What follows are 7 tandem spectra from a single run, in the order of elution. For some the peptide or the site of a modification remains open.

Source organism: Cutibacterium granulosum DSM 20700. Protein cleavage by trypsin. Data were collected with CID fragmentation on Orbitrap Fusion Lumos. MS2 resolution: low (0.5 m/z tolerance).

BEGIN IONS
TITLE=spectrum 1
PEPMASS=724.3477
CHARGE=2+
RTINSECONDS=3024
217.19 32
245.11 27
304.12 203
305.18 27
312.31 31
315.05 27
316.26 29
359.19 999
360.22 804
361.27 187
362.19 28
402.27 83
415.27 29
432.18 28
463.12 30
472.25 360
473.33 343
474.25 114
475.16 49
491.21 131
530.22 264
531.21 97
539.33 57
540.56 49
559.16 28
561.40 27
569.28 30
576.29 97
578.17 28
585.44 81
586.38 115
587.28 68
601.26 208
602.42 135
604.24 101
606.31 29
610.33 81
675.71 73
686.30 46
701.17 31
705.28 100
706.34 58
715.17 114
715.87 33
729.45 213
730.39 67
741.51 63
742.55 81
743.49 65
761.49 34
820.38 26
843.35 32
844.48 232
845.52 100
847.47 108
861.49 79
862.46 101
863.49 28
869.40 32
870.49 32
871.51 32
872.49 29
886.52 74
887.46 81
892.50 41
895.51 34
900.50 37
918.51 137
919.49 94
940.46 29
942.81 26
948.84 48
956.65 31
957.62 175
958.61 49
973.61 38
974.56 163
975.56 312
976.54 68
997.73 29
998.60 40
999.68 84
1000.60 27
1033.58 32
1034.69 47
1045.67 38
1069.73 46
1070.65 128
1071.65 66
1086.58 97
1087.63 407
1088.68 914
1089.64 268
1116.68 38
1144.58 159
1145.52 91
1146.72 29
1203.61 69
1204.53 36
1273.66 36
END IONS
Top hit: PFDMIDKAPEER (prob. 0.99)
Modified residues: none
Protein match: Elongation factor Tu (tuf, U1G9Y4)
Observed mass: 1446.681 Da
Interpreted peaks:
| m/z | ion |
|---|---|
| 217.19 | a2 |
| 245.11 | b2 |
| 304.12 | y2 |
| 415.27 | y3-H2O |
| 491.21 | b4 |
| 530.22 | y4 |
| 531.21 | y4 isotope |
| 576.29 | a5 |
| 586.38 | b5-H2O |
| 601.26 | y5 |
| 604.24 | b5 |
| 729.45 | y6 |
| 730.39 | y6 isotope |
| 844.48 | y7 |
| 845.52 | y7 isotope |
| 847.47 | b7 |
| 900.50 | b8-H2O |
| 918.51 | b8 |
| 919.49 | b8 isotope |
| 957.62 | y8 |
| 958.61 | y8 isotope |
| 998.60 | b9-NH3 |
| 1070.65 | y9-H2O |
| 1088.68 | y9 |
| 1089.64 | y9 isotope |
| 1144.58 | b10 |
| 1145.52 | b10 isotope |
| 1203.61 | y10 |
| 1204.53 | y10 isotope |
| 1273.66 | b11 |

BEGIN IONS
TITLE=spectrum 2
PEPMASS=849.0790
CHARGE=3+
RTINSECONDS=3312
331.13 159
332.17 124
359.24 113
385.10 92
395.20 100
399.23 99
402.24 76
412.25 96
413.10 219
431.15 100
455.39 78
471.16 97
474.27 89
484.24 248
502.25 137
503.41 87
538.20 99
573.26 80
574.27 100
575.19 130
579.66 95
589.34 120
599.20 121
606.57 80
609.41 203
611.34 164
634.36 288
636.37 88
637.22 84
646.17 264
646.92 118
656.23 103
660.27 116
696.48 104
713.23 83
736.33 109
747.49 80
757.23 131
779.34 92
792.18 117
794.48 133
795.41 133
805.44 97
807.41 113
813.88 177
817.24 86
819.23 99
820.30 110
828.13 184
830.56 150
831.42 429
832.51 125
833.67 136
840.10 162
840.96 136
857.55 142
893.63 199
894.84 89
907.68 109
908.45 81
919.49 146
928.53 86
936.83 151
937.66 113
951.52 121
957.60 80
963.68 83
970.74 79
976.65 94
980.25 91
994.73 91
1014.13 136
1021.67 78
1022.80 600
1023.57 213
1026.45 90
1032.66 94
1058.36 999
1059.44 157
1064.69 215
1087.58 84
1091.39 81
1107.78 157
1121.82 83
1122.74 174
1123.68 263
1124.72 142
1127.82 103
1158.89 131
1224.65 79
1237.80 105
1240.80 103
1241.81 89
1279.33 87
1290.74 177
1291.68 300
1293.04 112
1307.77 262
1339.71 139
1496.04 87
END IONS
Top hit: TN[Deamidated]DVAGDGTTTATVLAQAM[Oxidation]VHEGLR (prob. 0.70); TNDVAGDGTTTATVLAQ[Deamidated]AM[Oxidation]VHEGLR (prob. 0.15)
These differ only in where the modification sits.
Observed mass: 2544.215 Da
Interpreted peaks for the first candidate:
| m/z | ion |
|---|---|
| 431.15 | b4 |
| 474.27 | y4 |
| 484.24 | b5-H2O |
| 502.25 | b5 |
| 611.34 | y5 |
| 656.23 | b7-H2O |
| 713.23 | b8-H2O |
| 747.49 | y14-H2O++ |
| 857.55 | y7 or y16++ |
| 928.53 | y8 |
| 936.83 | y18++ |
| 1022.80 | y20++ |
| 1058.36 | y21++ |
| 1107.78 | y22++ |
| 1240.80 | y11 |
| 1241.81 | y11 isotope |
| 1339.71 | y12 |

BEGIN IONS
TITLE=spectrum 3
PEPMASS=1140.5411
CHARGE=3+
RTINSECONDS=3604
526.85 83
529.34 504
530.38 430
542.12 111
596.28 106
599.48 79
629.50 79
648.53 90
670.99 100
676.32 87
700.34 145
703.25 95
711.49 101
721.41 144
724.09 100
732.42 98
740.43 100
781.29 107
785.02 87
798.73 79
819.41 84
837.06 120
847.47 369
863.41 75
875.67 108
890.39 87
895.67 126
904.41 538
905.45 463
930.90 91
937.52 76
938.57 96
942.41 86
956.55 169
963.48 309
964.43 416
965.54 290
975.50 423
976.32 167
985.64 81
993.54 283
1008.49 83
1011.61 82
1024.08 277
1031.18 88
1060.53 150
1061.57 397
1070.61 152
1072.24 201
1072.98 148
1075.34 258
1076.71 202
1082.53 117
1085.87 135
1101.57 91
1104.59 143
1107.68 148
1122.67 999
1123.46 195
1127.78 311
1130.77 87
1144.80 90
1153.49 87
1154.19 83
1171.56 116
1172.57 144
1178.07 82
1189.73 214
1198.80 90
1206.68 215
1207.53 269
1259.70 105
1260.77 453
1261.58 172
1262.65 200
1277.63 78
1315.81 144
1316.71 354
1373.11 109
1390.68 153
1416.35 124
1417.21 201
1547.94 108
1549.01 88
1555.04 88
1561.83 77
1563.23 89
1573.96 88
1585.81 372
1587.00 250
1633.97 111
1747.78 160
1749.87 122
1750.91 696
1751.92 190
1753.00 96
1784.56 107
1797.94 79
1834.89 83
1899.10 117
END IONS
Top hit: KAFDGASC[Carbamidomethyl]GVNVALDNQSPDIAQGVN[Deamidated]NSWEVR (prob. 0.50); KAFDGASC[Carbamidomethyl]GVNVALDNQSPDIAQ[Deamidated]GVNNSWEVR (prob. 0.25); KAFDGASC[Carbamidomethyl]GVNVALDNQSPDIAQGVNN[Deamidated]SWEVR (prob. 0.20)
These differ only in where the modification sits.
Protein match: S-adenosylmethionine synthase (metK, U1GJ98)
Observed mass: 3418.601 Da
Interpreted peaks for the first candidate:
| m/z | ion |
|---|---|
| 676.32 | y5 |
| 819.41 | b8-H2O |
| 837.06 | y15++ |
| 905.45 | y7 |
| 975.50 | b10-H2O |
| 976.32 | b10-H2O isotope |
| 993.54 | b10 |
| 1024.08 | b20++ |
| 1061.57 | y9 |
| 1072.24 | y19++ |
| 1172.57 | y10-NH3 |
| 1189.73 | y10 |
| 1206.68 | b12 |
| 1259.70 | b13-H2O |
| 1260.77 | y11 |
| 1261.58 | y11 isotope |
| 1277.63 | b13 |
| 1315.81 | b26++ |
| 1390.68 | b14 |
| 1416.35 | b28++ |
| 1573.96 | b30++ |
| 1585.81 | y14 |
| 1587.00 | y14 isotope |
| 1834.89 | b18 |

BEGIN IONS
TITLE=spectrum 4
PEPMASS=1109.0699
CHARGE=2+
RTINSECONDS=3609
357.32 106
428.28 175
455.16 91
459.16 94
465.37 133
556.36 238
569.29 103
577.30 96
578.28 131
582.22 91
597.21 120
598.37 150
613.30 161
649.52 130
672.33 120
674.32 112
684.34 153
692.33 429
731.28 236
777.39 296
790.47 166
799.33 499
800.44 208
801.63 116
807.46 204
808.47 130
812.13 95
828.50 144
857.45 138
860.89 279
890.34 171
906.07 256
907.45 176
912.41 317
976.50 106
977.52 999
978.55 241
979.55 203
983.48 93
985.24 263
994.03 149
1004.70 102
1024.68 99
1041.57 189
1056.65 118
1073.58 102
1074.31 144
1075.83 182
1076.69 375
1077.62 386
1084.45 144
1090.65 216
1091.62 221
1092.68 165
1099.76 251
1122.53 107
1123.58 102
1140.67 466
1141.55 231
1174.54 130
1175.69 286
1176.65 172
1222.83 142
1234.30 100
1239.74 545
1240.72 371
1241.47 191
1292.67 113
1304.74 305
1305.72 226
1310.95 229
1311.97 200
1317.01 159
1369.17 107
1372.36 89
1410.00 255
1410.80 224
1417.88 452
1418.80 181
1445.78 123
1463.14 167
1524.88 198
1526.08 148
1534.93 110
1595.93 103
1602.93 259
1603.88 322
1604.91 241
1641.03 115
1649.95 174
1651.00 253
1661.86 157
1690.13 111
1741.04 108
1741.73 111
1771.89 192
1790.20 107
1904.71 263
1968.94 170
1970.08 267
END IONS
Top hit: ALKDQGADLEVVAVN[Deamidated]DLTDTK as its M+1 isotope (prob. 0.80)
Observed mass: 2216.125 Da (M+1 peak)
Interpreted peaks:
| m/z | ion |
|---|---|
| 428.28 | b4 |
| 556.36 | b5 |
| 577.30 | y5 |
| 613.30 | b6 |
| 674.32 | y6-H2O |
| 684.34 | b7 |
| 692.33 | y6 |
| 790.47 | y7-NH3 |
| 799.33 | b8 |
| 800.44 | b8 isotope |
| 807.46 | y7 |
| 808.47 | y7 isotope |
| 912.41 | b9 |
| 977.52 | y9 |
| 978.55 | y9 isotope |
| 1041.57 | b10 |
| 1076.69 | y10 |
| 1099.76 | precursor-H2O++ |
| 1140.67 | b11 |
| 1141.55 | b11 isotope |
| 1175.69 | y11 |
| 1176.65 | y11 isotope |
| 1239.74 | b12 |
| 1240.72 | b12 isotope |
| 1292.67 | b13-H2O |
| 1304.74 | y12 |
| 1305.72 | y12 isotope |
| 1310.95 | b13 |
| 1311.97 | b13 isotope |
| 1410.00 | b14 |
| 1417.88 | y13 |
| 1418.80 | y13 isotope |
| 1524.88 | b15 |
| 1526.08 | b15 isotope |
| 1603.88 | y15 |
| 1604.91 | y15 isotope |
| 1771.89 | y17-NH3 |
| 1968.94 | b19 |

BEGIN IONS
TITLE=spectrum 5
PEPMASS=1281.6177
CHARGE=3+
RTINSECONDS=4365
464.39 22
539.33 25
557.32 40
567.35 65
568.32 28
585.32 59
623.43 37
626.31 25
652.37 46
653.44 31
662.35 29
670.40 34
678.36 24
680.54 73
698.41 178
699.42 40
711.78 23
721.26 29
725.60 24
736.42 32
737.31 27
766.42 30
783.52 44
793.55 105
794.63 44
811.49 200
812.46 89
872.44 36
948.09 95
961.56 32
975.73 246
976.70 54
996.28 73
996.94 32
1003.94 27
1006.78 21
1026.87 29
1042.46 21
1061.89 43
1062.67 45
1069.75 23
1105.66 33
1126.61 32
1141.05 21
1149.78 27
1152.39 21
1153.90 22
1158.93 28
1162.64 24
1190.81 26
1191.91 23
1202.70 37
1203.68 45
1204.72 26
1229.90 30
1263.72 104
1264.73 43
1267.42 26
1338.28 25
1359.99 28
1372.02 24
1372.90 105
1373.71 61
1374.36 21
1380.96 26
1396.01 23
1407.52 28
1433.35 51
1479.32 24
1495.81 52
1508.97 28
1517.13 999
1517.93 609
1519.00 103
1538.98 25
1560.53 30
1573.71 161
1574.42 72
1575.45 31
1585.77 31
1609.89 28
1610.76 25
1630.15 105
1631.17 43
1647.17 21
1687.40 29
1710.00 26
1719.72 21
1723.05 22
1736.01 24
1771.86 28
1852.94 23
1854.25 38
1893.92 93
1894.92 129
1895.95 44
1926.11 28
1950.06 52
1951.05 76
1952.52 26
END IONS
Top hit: N[Deamidated]GIGELLIPENEPGSSIMPGKVNPTQC[Carbamidomethyl]EAMTMVATR (prob. 0.75)
Observed mass: 3841.831 Da
Interpreted peaks:
| m/z | ion |
|---|---|
| 567.35 | b6-H2O |
| 585.32 | b6 |
| 678.36 | y6 |
| 698.41 | b7 |
| 699.42 | b7 isotope |
| 793.55 | b8-H2O |
| 794.63 | b8-H2O isotope |
| 811.49 | b8 |
| 812.46 | b8 isotope |
| 975.73 | b19++ |
| 1263.72 | b12-NH3 |
| 1264.73 | b12-NH3 isotope |
| 1495.81 | y13 |
| 1517.13 | y28++ |
| 1573.71 | y29++ |
| 1609.89 | y14 |
| 1610.76 | y14 isotope |
| 1630.15 | y30++ |
| 1852.94 | b18 |
| 1893.92 | y17 |
| 1894.92 | y17 isotope |
| 1950.06 | b19 |
| 1951.05 | b19 isotope |

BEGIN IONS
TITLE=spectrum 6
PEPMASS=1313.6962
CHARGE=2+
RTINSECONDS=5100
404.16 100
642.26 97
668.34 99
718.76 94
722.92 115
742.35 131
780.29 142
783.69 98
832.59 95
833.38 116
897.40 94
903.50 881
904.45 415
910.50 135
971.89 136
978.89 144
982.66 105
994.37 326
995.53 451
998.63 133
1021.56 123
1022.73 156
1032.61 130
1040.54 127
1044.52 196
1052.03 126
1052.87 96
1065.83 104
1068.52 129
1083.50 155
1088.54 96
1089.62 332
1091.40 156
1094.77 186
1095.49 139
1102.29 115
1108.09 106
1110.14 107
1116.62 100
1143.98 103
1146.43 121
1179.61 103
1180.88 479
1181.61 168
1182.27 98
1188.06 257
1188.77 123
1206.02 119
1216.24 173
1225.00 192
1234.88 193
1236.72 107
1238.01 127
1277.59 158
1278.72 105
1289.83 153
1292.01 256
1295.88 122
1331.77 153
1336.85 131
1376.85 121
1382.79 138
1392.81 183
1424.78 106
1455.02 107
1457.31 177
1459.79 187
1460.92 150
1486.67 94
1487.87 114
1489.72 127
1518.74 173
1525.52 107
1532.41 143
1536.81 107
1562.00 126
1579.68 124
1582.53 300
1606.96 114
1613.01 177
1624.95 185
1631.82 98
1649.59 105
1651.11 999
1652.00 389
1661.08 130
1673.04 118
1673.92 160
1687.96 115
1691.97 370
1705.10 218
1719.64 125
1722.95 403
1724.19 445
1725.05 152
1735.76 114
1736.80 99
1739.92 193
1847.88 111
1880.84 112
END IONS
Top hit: LVDVGEAVGIIAAQSIGEPGTQLTMR as its M+1 isotope (prob. 0.45)
Observed mass: 2625.378 Da (M+1 peak)
Interpreted peaks:
| m/z | ion |
|---|---|
| 903.50 | y8 |
| 904.45 | y8 isotope |
| 1032.61 | y9 |
| 1089.62 | y10 |
| 1289.83 | y12 |
| 1336.85 | b14 |
| 1536.81 | b16 |
| 1673.04 | y16 |
| 1722.95 | b18 |

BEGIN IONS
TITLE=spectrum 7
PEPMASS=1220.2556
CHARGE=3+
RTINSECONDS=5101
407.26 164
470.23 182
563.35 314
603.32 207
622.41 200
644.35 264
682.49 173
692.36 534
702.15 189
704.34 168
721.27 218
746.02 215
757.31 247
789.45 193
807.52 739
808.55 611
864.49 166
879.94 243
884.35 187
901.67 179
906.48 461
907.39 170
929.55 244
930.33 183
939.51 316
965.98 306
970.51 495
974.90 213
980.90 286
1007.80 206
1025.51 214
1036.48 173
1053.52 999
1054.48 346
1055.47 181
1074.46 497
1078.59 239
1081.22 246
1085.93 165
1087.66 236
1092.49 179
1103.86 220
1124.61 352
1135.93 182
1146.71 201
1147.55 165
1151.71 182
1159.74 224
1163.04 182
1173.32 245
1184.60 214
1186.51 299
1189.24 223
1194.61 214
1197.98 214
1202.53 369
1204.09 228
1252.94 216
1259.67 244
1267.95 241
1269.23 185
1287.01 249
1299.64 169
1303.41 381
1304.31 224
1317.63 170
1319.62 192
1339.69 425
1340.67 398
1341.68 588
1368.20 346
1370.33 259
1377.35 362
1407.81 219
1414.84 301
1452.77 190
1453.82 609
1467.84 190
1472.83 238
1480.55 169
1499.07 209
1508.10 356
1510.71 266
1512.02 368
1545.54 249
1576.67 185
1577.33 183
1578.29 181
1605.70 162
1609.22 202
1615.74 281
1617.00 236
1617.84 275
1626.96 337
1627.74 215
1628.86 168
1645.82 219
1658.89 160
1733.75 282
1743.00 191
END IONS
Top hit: VIASAMANAEQTEGLR[Deamidated]GDDLYISQAFVDEGVTMR (prob. 0.70); VIASAMAN[Deamidated]AEQTEGLRGDDLYISQAFVDEGVTMR (prob. 0.20)
These differ only in where the modification sits.
Protein match: Large ribosomal subunit protein uL22 (rplV, U1G9Q9)
Observed mass: 3657.745 Da
Interpreted peaks for the first candidate:
| m/z | ion |
|---|---|
| 407.26 | y3 |
| 563.35 | y5 |
| 644.35 | b7 |
| 692.36 | y6 |
| 807.52 | y7 |
| 906.48 | y8 |
| 907.39 | y8 isotope |
| 965.98 | b19++ |
| 1036.48 | y9-NH3 |
| 1053.52 | y9 |
| 1054.48 | y9 isotope |
| 1124.61 | y10 |
| 1151.71 | b22-H2O++ |
| 1204.09 | b23++ |
| 1299.64 | b13-NH3 |
| 1339.69 | y12 |
| 1340.67 | y12 isotope |
| 1368.20 | b26-H2O++ |
| 1377.35 | b26++ |
| 1452.77 | y13 |
| 1508.10 | y27++ |
| 1577.33 | b30++ |
| 1609.22 | y29++ |
| 1615.74 | y14 |
| 1617.84 | b31-H2O++ |
| 1626.96 | b31++ |
| 1743.00 | b33++ |